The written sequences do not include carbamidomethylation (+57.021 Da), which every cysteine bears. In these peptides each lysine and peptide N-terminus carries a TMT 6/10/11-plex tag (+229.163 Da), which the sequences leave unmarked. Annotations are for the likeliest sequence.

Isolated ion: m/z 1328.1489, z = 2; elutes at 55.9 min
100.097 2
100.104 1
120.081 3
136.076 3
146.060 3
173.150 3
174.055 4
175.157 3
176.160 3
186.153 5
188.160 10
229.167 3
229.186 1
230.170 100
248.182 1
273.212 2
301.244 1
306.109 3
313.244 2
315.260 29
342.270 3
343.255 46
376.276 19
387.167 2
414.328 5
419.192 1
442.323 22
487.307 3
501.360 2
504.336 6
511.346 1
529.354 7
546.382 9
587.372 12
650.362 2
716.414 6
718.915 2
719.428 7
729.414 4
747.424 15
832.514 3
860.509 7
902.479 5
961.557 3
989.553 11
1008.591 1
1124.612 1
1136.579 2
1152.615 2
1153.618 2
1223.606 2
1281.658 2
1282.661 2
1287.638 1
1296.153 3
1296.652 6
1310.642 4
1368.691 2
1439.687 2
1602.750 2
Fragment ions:
mz,ion
376.276,y1
504.336,y2
343.255,b1
442.323,b2
529.354,b3
747.424,b4
860.509,b5
989.553,b6
1152.615,b7
1281.658,b8
1368.691,b9
487.307,y2-NH3
587.372,y3-CH4SO
716.414,y4-CH4SO
902.479,y6-CH4SO
1136.579,y8-CH4SO
1223.606,y9-CH4SO
1310.642,y10-CH4SO
1439.687,y11-CH4SO
1602.750,y12-CH4SO
511.346,b3-H2O
729.414,b4-H2O
315.260,a1
414.328,a2
501.360,a3
719.428,a4
832.514,a5
961.557,a6
1296.153,precursor-CH4SO(2+)
306.109,int(SW[Dioxidation])
419.192,int(SW[Dioxidation]L)
120.081,immonium F
136.076,immonium Y
230.170,tag ion
1153.618,b7+i
1282.661,b8+i
1296.652,precursor-CH4SO(2+)+i
Likeliest peptide: IVSW[Dioxidation]LEYESSFSGEEM[Oxidation]QK, 90%
PTMs: dioxidation on W4 and oxidation on M16; Theoretical neutral mass: 2654.2827 Da; Bonds covered: 11 of 17; Neutral mass: 2654.283 Da

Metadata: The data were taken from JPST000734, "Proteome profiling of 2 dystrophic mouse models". The sample was prepared from Mus musculus. The sample: strain: C57BL/6 background; material: tibialis anterior muscle; health: mixed: healthy and Duchenne muscular dystrophy models; multiplexed genotypes: wild type, mdx, mdx52 (3 mice each); fraction: IEF fraction 28. Digestion enzyme: trypsin. Instrument used: Q Exactive. Fragmentation used: HCD.